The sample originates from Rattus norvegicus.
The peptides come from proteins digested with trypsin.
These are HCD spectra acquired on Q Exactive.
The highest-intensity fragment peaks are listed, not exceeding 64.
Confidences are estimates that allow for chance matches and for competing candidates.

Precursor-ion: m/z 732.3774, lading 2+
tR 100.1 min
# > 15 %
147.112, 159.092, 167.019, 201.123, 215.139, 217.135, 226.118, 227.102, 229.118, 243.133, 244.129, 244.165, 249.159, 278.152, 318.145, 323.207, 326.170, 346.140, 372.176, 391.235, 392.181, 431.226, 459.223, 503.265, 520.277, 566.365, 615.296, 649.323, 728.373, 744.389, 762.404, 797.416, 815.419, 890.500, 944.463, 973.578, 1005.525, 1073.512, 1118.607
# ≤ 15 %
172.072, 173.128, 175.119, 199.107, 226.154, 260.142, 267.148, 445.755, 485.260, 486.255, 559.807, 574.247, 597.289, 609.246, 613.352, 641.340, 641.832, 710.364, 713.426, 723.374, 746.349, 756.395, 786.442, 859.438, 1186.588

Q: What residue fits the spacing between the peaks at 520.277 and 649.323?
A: A gap of 129.046 fits glutamate (E), residue mass 129.043.

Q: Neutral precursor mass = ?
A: 1462.740 Da. Working: subtract the proton mass 1.00728 from the m/z, then multiply by 2.

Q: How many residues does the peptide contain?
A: It has 12 residues.

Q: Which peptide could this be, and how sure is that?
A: [-17.0265]-QAYIDKLEELMK, 0.99

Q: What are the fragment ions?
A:
m/z 147.112: y1
m/z 278.152: y2
m/z 391.235: y3
m/z 520.277: y4
m/z 649.323: y5
m/z 762.404: y6
m/z 890.500: y7
m/z 445.755: y7²⁺
m/z 1005.525: y8
m/z 503.265: y8²⁺
m/z 1118.607: y9
m/z 559.807: y9²⁺
m/z 641.340: y10²⁺
m/z 346.140: b3
m/z 459.223: b4
m/z 574.247: b5
m/z 815.419: b7
m/z 944.463: b8
m/z 1073.512: b9
m/z 1186.588: b10
m/z 260.142: y2-H2O
m/z 744.389: y6-H2O
m/z 797.416: b7-H2O
m/z 318.145: a3
m/z 431.226: a4
m/z 723.374: parent-H2O²⁺
m/z 201.123: internal ID-CO
m/z 215.139: internal LE-CO
m/z 229.118: internal ID
m/z 243.133: internal LE
m/z 244.129: internal DK
m/z 372.176: internal LEE
m/z 392.181: internal YID
m/z 485.260: internal LEEL
m/z 486.255: internal DKLE

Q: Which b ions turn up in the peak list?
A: b3, b4, b5, b7, b8, b9 and b10.

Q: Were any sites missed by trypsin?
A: After K6; 1 in total.